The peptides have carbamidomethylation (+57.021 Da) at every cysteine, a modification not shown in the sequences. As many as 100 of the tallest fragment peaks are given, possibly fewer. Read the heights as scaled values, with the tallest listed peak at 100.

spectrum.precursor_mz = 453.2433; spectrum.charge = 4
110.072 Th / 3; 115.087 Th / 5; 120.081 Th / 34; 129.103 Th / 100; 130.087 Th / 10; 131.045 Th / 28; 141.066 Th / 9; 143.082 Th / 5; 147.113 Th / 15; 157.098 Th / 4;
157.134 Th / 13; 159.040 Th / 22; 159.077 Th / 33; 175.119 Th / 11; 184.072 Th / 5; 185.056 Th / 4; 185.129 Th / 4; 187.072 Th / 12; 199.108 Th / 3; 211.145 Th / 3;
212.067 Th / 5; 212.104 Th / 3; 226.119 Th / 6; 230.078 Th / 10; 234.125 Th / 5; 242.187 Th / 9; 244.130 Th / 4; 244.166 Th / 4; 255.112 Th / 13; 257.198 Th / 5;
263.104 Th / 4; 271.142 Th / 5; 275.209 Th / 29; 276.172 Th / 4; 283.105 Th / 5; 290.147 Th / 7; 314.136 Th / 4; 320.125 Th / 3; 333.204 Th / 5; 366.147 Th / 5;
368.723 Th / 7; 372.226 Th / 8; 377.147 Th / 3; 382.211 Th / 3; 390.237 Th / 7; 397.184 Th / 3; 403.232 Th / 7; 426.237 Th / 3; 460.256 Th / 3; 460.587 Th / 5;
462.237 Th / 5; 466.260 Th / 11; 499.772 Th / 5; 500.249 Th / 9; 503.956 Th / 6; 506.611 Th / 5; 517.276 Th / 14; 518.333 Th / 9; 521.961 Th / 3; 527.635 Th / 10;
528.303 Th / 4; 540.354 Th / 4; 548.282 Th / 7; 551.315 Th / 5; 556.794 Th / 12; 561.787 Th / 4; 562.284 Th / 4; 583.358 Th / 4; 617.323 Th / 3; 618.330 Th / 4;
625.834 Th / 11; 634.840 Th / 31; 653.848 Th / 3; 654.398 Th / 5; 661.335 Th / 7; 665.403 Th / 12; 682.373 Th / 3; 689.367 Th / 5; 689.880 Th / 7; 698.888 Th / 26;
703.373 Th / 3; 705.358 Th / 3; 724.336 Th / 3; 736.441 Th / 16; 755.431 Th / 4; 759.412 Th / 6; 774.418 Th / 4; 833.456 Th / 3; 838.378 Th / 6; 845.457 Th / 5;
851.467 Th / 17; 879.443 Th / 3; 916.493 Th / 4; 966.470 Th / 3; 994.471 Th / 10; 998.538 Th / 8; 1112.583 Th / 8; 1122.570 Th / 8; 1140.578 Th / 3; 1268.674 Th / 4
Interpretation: LM[Oxidation]DAIEEVNLFKDKK with an M+1 precursor (probable); or LM[Oxidation]DAIEEVN[Deamidated]LFKDKK (outside chance)
Either deamidation, or the instrument picked a heavier isotope.
Modifications: oxidation on M2; Backbone bonds with an ion: 5 of 14; Residues whose order the peaks leave open: L1-L10
Peak assignments, taking the likeliest candidate: 147.11 [y1], 275.21 [y2], 390.24 [y3], 518.33 [y4], 665.40 [y5], 333.20 [y5^2], 129.10 [y1-H2O], 130.09 [y1-NH3], 257.20 [y2-H2O], 372.23 [y3-H2O], 120.08 [imm. F]

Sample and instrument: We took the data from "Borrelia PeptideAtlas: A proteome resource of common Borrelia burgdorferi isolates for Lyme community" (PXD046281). The sample was taken from Borreliella burgdorferi. Sample details: run type: fraction series; strain: B31-5A4; extract: total proteome, high pH reversed-phase fractionation; fraction: fraction 8.